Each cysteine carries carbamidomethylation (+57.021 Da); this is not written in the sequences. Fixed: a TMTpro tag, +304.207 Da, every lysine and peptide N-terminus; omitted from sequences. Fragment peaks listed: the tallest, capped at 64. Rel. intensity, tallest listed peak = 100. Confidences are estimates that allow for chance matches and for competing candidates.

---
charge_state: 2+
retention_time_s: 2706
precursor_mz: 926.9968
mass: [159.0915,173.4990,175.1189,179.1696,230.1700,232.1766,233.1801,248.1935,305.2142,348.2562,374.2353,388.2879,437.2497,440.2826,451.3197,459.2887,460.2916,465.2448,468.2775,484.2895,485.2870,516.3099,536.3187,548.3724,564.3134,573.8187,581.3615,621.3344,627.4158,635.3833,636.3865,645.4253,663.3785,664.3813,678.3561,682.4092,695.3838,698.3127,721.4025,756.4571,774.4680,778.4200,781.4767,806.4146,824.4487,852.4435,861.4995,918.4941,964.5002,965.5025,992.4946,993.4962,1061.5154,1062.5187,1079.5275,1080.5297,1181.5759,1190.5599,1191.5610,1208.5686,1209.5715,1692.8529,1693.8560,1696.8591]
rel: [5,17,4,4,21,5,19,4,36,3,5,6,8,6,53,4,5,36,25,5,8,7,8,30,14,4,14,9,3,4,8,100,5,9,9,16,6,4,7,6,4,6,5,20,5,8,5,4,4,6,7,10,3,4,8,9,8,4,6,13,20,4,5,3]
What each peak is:
- y1, 451.32
- y2, 548.37
- y3, 645.43
- y4, 774.47
- y5, 861.50
- b1, 465.24
- b2, 564.31
- b3, 621.33
- b4, 678.36
- b5, 806.41
- b6, 992.49
- b7, 1079.53
- b8, 1208.57
- y3-H2O, 627.42
- y4-H2O, 756.46
- b7-H2O, 1061.52
- b8-H2O, 1190.56
- a1, 437.25
- a2, 536.32
- a5, 778.42
- a6, 964.50
- imm(W), 159.09
- cleaved tag, 305.21
- b7-H2O isotope, 1062.52
- b7 isotope, 1080.53
- b8-H2O isotope, 1191.56
Call: CVGGQWSEPPK [very strong, 99%]
Mods: only the fixed ones; Chemical formula: C70[13C]14H131N17[15N]4O23S; Monoisotopic mass: 1851.9798 Da; Precursor error: -0.4 ppm; Explained intensity: 57%; Bonds covered: 10 of 10; Precursor neutral mass: 1851.979 Da

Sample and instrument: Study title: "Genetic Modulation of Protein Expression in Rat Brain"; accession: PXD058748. The sample was sourced from Rattus norvegicus. Conditions of this sample: material: whole brain. Digested with trypsin. The spectra come from Orbitrap Fusion, and fragmentation was by HCD.